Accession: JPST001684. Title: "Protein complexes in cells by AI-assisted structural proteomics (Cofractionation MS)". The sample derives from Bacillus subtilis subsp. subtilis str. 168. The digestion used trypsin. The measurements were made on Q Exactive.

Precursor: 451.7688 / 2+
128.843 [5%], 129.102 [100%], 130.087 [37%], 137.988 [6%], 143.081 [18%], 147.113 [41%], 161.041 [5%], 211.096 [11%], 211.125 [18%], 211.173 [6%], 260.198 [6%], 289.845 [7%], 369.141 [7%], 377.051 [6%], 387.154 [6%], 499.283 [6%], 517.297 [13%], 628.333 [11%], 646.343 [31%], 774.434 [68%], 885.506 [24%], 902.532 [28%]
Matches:
1. KKEEQIK, 99%
PTMs: none; Formula: C39H71N11O13; Monoisotopic mass: 901.5233 Da; Explained intensity: 77%; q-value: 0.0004; Organism: Bacillus subtilis
Interpreted peaks: 129.102 y1-H2O+; 774.434 y6+; 147.113 y1+; 130.087 y1-NH3+; 646.343 y5+; 902.532 prec+; 517.297 y4+; 628.333 y5-H2O+; 369.141 int. EEQ-H2O; 387.154 int. EEQ; 499.283 y4-H2O+; 260.198 y2+